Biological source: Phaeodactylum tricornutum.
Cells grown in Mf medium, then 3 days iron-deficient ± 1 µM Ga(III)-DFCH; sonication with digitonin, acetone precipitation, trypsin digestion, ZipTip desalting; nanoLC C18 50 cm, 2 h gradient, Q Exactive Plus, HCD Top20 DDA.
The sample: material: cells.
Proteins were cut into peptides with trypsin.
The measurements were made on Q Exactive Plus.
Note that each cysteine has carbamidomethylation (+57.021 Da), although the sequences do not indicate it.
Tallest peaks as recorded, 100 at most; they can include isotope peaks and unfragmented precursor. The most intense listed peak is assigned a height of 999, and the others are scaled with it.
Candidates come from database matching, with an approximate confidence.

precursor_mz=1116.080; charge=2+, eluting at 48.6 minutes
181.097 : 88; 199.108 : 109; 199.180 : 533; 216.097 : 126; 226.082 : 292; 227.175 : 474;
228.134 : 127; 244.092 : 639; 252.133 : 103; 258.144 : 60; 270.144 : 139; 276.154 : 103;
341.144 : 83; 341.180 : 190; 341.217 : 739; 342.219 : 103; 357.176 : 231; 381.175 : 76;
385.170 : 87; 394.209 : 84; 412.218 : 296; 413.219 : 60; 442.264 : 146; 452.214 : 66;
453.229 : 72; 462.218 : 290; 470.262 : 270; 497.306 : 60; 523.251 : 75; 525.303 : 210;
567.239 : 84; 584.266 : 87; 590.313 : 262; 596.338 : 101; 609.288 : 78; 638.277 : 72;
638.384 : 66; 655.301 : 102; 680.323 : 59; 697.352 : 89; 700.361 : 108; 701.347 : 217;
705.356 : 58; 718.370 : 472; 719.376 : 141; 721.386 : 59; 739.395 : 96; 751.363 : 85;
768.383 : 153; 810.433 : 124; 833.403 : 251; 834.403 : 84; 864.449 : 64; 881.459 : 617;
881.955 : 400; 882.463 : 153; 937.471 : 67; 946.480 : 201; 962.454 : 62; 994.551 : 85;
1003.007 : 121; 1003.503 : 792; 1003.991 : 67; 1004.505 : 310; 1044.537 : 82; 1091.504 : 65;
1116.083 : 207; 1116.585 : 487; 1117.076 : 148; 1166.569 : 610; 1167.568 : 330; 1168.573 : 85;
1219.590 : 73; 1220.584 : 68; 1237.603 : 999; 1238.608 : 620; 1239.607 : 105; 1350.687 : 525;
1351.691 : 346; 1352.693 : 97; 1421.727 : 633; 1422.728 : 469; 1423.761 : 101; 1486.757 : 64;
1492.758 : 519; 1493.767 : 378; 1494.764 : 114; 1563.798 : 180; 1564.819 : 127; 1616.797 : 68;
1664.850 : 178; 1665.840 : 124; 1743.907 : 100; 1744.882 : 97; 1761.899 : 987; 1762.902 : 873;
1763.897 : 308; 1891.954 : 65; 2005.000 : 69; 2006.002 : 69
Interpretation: IINEPTAAAIAYGLDQKGEEK
How sure: 99%
Modifications: none
Chemical formula: C98H159N25O34
Monoisotopic mass: 2230.1481 Da
Intensity explained: 84%
Cleavages seen: 17 of 20
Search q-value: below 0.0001
Residues whose order the peaks leave open: G18-E19, E20-K21
Labelled peaks:
181.097  internal-PT-H2O
199.108  internal-PT
199.180  a2
216.097  internal-NE-CO
226.082  internal-NE-H2O
227.175  b2
228.134  internal-IN
244.092  internal-NE
252.133  internal-PTA-H2O
258.144  y2-H2O
270.144  internal-PTA
276.154  y2
341.144  internal-NEP
341.180  internal-PTAA
341.217  b3
342.219  b3 isotope
357.176  internal-INE
412.218  internal-PTAAA
413.219  internal-PTAAA isotope
442.264  a4
453.229  b4-NH3
462.218  y4
470.262  b4
525.303  internal-PTAAAI
590.313  y5
700.361  y6-H2O
701.347  y6-NH3
718.370  y6
719.376  y6 isotope
721.386  b7-H2O
739.395  b7
810.433  b8
833.403  y7
834.403  y7 isotope
864.449  b9-NH3
937.471  y18-NH3 2+
946.480  y8
994.551  b10
1003.007  y19 2+
1003.503  y9
1004.505  y9 isotope
1116.083  prec 2+
1116.585  prec 2+ isotope
1166.569  y10
1167.568  y10 isotope
1168.573  y10 2nd isotope
1219.590  y11-H2O
1220.584  y11-H2O isotope
1237.603  y11
1238.608  y11 isotope
1239.607  y11 2nd isotope
1350.687  y12
1351.691  y12 isotope
1352.693  y12 2nd isotope
1421.727  y13
1422.728  y13 isotope
1492.758  y14
1493.767  y14 isotope
1494.764  y14 2nd isotope
1563.798  y15
1664.850  y16
1665.840  y16 isotope
1743.907  y17-H2O
1744.882  y17-NH3
1761.899  y17
1762.902  y17 isotope
1763.897  y17 2nd isotope
2005.000  y19
2006.002  y19 isotope